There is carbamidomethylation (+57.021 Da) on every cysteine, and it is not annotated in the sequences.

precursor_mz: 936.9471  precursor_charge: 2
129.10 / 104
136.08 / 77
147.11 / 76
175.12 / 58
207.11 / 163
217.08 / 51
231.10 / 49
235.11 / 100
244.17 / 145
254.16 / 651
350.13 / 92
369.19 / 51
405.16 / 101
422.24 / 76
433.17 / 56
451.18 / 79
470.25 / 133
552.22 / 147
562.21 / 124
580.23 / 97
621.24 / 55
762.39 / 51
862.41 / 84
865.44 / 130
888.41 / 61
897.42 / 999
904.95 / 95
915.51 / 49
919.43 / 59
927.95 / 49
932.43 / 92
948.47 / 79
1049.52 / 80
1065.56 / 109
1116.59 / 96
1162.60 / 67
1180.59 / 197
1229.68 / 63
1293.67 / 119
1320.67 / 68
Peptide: SFDTEIDSLSNEIM(+15.99)KK (0.99)
Calculated mass: 1871.8823 Da; Precursor error: -1.4 ppm; Intensity explained: 37%; Bonds covered: 9 of 15; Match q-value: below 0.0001; Species: Ectocarpus siliculosus; Order taken from the database: S1-F2, S8-L9, S10-I13, M14-K15
Fragment annotation:
y10: 1180.59
a2: 207.11
y7: 865.44
b5-18: 562.21
y11: 1293.67
y9: 1065.56
y1-18: 129.10
b2: 235.11
b5: 580.23
y10-64: 1116.59
p-64^2: 904.95
b3: 350.13
b4: 451.18
y1: 147.11
y3: 422.24
y11-64: 1229.68
b4-18: 433.17
y13^2: 762.39
p-18^2: 927.95

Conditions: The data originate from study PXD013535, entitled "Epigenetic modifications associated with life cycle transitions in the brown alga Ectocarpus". The specimen is from Ectocarpus siliculosus. The sample: strain: Ec32; material: histones from isolated nuclei; extract: acid-extracted histones, SDS-PAGE gel band, protease digest. Digestion enzyme: trypsin. Fragmentation was carried out by HCD, with Q Exactive HF-X as the instrument.